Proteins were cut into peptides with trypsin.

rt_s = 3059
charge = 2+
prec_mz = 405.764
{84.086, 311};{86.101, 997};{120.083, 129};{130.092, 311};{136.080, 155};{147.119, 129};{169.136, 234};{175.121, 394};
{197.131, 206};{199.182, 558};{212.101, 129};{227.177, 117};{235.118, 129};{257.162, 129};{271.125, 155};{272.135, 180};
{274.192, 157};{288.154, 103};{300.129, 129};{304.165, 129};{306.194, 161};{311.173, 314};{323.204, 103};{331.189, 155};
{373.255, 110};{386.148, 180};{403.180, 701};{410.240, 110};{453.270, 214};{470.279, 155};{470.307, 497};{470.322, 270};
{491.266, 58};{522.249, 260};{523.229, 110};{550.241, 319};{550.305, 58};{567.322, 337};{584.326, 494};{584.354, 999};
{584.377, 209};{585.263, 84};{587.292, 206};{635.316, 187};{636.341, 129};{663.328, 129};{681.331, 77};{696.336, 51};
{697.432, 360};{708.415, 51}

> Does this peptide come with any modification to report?
No, nothing to report.

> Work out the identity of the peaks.
y1 +R	175.121
y2 +V	274.192
y3 +V	373.255
y4 +P	470.307
y5 +N	584.354
y6 +I	697.432
b2 +II	227.177
y2-NH3	257.162
y5-NH3	567.322
b3-H2O	323.204
a2	199.182
int NPV	311.173
int NPVV	410.240

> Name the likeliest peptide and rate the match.
IINPVVR
Estimated probability: 99%

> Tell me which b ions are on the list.
b2.

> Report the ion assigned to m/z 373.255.
m/z 373.255 = y3; the last 3 residues (VVR), charge 1+.